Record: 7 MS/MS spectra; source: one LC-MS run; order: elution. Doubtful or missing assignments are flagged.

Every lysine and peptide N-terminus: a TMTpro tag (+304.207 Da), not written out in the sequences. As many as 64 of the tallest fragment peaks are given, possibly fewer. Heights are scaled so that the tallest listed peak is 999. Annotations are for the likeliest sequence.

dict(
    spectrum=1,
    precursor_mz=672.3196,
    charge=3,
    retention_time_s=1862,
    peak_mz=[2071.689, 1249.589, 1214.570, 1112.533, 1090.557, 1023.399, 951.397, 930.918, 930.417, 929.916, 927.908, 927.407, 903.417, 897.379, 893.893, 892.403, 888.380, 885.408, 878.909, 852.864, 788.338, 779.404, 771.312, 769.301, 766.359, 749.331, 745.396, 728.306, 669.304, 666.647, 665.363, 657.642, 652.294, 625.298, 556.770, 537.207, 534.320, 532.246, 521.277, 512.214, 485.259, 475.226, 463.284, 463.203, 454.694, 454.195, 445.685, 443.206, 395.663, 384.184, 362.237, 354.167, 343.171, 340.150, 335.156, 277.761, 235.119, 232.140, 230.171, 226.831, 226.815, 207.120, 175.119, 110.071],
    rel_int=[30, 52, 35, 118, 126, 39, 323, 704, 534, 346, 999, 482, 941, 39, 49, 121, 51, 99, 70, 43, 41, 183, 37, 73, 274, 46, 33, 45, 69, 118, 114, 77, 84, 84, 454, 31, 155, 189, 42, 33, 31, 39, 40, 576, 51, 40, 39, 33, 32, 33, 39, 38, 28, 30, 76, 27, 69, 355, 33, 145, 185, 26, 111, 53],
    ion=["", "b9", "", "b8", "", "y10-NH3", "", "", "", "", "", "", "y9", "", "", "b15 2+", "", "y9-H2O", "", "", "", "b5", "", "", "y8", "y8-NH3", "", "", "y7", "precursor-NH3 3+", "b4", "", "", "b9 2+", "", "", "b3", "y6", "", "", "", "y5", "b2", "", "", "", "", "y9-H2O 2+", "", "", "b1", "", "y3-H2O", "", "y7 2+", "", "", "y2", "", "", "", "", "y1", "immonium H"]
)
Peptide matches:
1. GTAMNPVDHPHGGGEGR plus a sodium ion in place of a proton (+21.982 Da), site not determined [highly likely]

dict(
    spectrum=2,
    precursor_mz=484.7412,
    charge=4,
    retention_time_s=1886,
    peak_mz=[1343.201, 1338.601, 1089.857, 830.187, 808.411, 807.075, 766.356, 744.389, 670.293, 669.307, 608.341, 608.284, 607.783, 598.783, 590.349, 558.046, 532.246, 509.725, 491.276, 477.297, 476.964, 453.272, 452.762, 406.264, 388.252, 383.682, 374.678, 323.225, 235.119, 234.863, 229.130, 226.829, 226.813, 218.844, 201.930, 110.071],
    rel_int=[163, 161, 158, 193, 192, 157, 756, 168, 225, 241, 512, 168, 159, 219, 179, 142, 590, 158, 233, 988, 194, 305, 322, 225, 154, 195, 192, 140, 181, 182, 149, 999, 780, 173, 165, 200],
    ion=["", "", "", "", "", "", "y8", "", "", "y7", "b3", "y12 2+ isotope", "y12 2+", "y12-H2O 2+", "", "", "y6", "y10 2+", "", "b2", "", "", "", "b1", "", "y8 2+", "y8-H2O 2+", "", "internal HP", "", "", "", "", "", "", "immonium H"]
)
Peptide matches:
1. TAMNPVDHPHGGGEGR [almost certain]

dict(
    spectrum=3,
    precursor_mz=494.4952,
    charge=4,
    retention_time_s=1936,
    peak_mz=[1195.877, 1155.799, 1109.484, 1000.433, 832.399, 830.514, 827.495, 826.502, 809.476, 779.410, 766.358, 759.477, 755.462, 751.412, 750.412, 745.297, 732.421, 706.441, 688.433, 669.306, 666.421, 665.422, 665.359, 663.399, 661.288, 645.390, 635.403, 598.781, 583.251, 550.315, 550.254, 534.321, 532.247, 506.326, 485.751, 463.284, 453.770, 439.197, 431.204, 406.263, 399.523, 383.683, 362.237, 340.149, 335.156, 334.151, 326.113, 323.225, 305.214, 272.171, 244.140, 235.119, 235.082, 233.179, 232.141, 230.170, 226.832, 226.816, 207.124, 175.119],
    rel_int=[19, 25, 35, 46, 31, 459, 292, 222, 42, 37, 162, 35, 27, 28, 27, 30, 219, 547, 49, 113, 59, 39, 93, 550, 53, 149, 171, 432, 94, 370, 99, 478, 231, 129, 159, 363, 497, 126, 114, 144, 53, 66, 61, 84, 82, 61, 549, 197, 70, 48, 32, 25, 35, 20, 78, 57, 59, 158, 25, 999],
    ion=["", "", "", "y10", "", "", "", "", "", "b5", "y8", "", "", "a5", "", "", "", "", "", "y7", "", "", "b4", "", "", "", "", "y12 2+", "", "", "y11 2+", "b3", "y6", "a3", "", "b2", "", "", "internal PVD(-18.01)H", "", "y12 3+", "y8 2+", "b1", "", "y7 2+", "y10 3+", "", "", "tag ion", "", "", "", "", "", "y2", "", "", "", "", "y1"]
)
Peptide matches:
1. GTAMNPVD(-18.01)HPHGGGEGR [highly likely]

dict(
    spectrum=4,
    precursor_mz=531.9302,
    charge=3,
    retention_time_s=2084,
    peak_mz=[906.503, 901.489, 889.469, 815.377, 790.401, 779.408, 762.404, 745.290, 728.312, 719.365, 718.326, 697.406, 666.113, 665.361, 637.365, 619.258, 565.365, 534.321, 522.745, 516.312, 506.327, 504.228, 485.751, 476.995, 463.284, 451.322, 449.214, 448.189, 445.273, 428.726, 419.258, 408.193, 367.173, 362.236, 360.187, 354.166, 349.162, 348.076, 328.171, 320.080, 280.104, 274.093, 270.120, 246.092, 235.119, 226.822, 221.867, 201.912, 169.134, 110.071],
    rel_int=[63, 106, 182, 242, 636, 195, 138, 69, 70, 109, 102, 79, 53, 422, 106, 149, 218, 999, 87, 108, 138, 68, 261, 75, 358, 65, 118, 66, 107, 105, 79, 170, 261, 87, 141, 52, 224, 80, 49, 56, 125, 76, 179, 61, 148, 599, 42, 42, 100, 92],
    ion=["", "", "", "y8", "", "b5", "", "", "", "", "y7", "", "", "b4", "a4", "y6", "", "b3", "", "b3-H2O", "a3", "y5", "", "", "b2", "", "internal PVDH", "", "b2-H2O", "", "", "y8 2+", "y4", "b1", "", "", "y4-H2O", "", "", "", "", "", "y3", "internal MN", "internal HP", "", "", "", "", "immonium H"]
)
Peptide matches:
1. GTAMNPVDHPHGG [almost certain]

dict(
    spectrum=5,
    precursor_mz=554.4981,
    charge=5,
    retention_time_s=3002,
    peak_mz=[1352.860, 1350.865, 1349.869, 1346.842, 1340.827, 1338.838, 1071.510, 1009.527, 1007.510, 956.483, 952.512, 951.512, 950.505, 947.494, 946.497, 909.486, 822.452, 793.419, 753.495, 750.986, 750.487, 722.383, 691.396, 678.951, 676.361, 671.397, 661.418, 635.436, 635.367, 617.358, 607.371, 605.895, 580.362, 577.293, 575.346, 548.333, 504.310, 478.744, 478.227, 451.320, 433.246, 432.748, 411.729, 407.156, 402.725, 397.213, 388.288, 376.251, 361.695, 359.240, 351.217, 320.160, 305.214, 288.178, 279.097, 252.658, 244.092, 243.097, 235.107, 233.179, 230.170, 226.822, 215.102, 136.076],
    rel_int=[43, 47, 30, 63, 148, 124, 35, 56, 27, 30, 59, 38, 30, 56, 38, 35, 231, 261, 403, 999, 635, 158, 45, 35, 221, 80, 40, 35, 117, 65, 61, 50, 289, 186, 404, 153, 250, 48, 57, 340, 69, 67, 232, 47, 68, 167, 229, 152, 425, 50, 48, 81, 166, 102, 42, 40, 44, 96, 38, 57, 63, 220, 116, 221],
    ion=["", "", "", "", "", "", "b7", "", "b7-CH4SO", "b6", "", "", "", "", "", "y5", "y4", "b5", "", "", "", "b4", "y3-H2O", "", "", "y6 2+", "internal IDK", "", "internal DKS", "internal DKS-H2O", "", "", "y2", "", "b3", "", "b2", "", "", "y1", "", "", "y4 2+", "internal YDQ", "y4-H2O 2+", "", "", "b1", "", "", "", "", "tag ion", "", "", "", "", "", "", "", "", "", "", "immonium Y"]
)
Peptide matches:
1. AQAM(+15.99)AYDQIDKSP(+15.99)EEK [more likely than not]

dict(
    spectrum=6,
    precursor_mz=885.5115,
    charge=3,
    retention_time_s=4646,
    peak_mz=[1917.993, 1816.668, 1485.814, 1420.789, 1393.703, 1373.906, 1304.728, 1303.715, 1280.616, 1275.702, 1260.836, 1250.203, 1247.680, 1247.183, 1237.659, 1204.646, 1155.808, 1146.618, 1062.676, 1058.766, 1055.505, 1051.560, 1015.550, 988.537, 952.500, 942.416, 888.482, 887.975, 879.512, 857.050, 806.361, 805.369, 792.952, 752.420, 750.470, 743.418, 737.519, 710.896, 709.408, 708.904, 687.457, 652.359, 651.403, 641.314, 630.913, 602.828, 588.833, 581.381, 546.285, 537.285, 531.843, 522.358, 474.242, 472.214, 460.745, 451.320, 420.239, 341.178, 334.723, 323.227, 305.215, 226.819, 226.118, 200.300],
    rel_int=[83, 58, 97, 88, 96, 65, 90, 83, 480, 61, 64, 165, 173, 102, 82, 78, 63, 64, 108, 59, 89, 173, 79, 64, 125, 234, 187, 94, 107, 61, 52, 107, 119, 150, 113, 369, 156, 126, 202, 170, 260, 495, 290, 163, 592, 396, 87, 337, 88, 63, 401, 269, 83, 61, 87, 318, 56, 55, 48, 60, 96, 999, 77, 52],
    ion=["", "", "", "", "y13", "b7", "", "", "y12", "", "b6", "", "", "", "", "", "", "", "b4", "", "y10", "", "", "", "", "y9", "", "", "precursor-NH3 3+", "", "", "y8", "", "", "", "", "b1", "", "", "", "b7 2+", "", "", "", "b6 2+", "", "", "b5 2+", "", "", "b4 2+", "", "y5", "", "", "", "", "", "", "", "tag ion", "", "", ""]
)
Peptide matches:
1. KPLDVVLPQLHEAMGGQGR at M+1 [almost certain]

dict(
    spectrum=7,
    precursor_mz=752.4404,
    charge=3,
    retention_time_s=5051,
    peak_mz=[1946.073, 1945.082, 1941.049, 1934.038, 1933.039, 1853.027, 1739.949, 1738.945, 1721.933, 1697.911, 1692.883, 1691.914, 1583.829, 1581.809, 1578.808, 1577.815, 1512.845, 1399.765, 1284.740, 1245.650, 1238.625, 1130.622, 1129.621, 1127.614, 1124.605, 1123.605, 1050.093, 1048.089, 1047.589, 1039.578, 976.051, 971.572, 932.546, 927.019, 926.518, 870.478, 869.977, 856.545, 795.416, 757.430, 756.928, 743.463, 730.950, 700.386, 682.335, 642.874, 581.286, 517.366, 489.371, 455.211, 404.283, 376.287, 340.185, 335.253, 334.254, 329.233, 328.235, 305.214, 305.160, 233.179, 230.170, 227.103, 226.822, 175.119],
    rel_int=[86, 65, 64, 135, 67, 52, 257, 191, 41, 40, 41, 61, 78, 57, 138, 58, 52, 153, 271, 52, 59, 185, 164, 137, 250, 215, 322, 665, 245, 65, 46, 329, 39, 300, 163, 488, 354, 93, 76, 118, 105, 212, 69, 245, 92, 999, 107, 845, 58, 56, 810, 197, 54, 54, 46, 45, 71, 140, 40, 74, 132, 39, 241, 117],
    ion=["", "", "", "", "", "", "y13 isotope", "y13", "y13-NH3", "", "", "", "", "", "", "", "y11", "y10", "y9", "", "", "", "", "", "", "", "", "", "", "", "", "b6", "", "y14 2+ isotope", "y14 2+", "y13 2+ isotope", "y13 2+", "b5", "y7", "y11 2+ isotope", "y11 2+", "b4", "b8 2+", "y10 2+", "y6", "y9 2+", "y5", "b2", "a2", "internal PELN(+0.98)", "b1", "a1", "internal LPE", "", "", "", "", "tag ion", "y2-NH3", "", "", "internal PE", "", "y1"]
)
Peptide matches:
1. VLPELN(+0.98)GKLTGMAFR [almost certain]

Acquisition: Digestion protease: trypsin. The experiment used Orbitrap Fusion Lumos as its mass spectrometer.